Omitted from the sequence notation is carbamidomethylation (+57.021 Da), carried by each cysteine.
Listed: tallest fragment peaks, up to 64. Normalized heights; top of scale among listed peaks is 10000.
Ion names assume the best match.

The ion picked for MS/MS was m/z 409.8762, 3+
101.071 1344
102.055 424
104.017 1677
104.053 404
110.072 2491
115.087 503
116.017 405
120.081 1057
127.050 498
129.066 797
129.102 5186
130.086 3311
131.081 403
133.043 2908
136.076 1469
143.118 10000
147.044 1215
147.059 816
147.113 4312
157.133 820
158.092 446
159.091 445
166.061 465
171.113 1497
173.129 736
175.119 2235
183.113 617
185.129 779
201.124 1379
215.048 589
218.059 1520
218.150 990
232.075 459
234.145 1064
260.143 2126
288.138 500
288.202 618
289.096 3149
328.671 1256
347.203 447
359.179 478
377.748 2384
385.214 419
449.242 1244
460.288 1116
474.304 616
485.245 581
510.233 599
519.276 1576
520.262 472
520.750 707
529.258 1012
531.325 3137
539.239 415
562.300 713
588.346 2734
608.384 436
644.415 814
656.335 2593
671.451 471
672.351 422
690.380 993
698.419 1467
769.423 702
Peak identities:
y1+ +K: 147.113
y2+ +A: 218.150
y5+ +SS[Formyl]V: 519.276
y5++: 260.143
y6+ +H: 656.335
y6++: 328.671
y7+ +I: 769.423
y7++: 385.214
y9++ +GA: 449.242
y10++ +C: 529.258
b2+ +GL: 171.113
y1-H2O+: 129.102
y1-NH3+: 130.086
y2-NH3+: 201.124
y10-NH3++: 520.750
a2+: 143.118
GA-CO internal: 101.071
GA internal: 129.066
AI-CO internal: 157.133
AI internal: 185.129
CG internal: 218.059
CGA internal: 289.096
immonium H: 110.072
immonium C(cam): 133.043
Hits:
1. GLCGAIHSS[Formyl]VAK: toss-up
2. GLCGAIHS[Formyl]SVAK: toss-up
The doubt is over which residue is modified.
Protein match: ATP synthase F(1) complex subunit gamma, mitochondrial (Atp5f1c, Q91VR2)
Protein positions: 101-112

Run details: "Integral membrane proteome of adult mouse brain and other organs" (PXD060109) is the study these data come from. The sample was obtained from Mus musculus. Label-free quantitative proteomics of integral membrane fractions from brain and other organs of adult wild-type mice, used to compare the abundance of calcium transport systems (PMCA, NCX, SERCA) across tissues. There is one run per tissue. Sample conditions: genotype: wild type; material: skeletal muscle; extract: integral membrane fraction (carbonate-extracted); time: adult. The protease here was trypsin.